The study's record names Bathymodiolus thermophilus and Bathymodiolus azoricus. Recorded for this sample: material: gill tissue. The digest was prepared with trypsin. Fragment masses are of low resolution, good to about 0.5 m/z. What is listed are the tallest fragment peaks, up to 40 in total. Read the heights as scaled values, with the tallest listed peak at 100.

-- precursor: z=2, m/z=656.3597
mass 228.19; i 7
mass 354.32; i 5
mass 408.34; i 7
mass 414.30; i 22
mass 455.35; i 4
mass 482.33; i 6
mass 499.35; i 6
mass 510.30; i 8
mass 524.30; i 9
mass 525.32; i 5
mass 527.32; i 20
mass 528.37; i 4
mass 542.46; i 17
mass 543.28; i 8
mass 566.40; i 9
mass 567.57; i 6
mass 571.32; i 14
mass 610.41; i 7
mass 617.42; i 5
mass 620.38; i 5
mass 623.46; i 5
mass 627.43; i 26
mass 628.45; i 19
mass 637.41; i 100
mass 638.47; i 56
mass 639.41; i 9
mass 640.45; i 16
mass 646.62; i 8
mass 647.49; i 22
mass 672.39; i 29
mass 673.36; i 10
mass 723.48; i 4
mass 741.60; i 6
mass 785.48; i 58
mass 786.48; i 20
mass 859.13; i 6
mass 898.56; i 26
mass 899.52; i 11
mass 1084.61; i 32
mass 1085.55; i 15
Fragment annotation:
785.48 → y6
1084.61 → y8
672.39 → y5
898.56 → y7
647.49 → p-H2O^2+
414.30 → b3
786.48 → y6 isotope
527.32 → b4
640.45 → b5
1085.55 → y8 isotope
571.32 → y4
899.52 → y7 isotope
673.36 → y5 isotope
510.30 → b4-NH3
228.19 → b2
408.34 → y3
499.35 → a4
741.60 → b6
623.46 → b5-NH3
723.48 → b6-H2O
528.37 → b4 isotope
Peptide: INWILTYNFK (99%)
Mods: none
Mass error: +1.9 ppm
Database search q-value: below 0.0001
Residues whose order the peaks leave open: I1-N2, N8-K10